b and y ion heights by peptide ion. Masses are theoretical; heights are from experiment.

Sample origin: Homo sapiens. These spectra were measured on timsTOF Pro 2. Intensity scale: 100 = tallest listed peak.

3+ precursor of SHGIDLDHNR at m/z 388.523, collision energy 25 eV
213.614 = 94 y3++
282.120 = 49 b3
289.162 = 32 y2
385.183 = 28 y6++
426.221 = 48 y3
441.725 = 100 y7++
470.236 = 44 y8++
510.231 = 40 b5
541.248 = 25 y4
623.315 = 10 b6
769.359 = 10 y6

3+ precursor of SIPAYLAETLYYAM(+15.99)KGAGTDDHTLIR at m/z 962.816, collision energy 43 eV
502.335 = 69 y4
514.262 = 69 y9++
578.291 = 33 y11++
639.394 = 62 y5
645.361 = 100 b6
715.856 = 97 y13++
832.907 = 58 y15++
914.438 = 59 y16++
1021.504 = 88 y18++
1086.026 = 16 y19++
1098.554 = 16 y10
1121.544 = 78 y20++
1155.575 = 88 y11
1178.086 = 34 y21++
1259.618 = 20 y22++
1295.136 = 61 y23++
1343.663 = 75 y24++
1501.743 = 17 y14

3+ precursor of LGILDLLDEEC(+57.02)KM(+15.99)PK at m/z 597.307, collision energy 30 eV
284.197 = 43 b3
391.201 = 38 y3
512.308 = 25 b5
519.296 = 13 y4
526.723 = 87 y8++
583.265 = 100 y9++
625.392 = 45 b6
639.807 = 87 y10++
679.327 = 31 y5
697.321 = 25 y11++
753.863 = 57 y12++
810.405 = 82 y13++
838.915 = 15 y14++
937.412 = 59 y7
1052.439 = 52 y8
1165.523 = 11 y9
1393.634 = 30 y11
1399.714 = 81 b12

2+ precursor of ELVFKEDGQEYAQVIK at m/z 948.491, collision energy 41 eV
243.134 = 15 b2
260.197 = 31 y2
342.202 = 100 b3
359.265 = 20 y3
489.271 = 57 b4
558.361 = 33 y5
617.366 = 53 b5
721.424 = 16 y6
746.408 = 52 b6
850.467 = 15 y7
861.435 = 61 b7
1035.547 = 65 y9
1150.574 = 67 y10
1279.616 = 48 y11
1409.658 = 28 b12
1554.780 = 41 y13
1636.785 = 15 b14

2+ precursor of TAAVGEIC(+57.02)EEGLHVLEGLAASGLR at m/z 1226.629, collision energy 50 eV
503.294 = 38 y5
574.331 = 98 y6
1335.774 = 40 y13
1392.796 = 100 y14
1466.694 = 22 b14
1521.838 = 40 y15

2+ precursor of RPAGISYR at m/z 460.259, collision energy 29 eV
338.182 = 34 y2
425.214 = 34 y3
495.304 = 100 b5
538.298 = 59 y4
582.336 = 16 b6
745.399 = 38 b7
763.410 = 32 y7

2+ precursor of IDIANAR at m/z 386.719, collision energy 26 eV
229.118 = 35 b2
246.156 = 26 y2
360.199 = 25 y3
413.239 = 14 b4
431.236 = 81 y4
527.282 = 25 b5
544.320 = 100 y5
659.347 = 84 y6

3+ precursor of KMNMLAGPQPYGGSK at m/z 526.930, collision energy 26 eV
348.188 = 31 y4
373.688 = 86 b7++
374.186 = 44 b3
417.211 = 27 y8++
505.226 = 19 b4
511.251 = 9 y5
537.783 = 10 y11++
608.304 = 100 y6
618.310 = 47 b5
673.323 = 29 b13++
689.347 = 23 b6
736.362 = 9 y7
746.369 = 17 b7
833.415 = 8 y8
890.437 = 11 y9
1074.558 = 8 y11

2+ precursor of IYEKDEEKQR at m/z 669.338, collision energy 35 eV
303.178 = 65 y2
649.319 = 68 b5
689.358 = 86 y5
778.362 = 100 b6
804.385 = 15 y6
1224.585 = 35 y9

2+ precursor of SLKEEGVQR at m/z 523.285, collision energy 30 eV
458.261 = 78 b4
459.267 = 84 y4
587.304 = 26 b5
588.310 = 100 y5
644.325 = 9 b6
717.353 = 80 y6
845.448 = 38 y7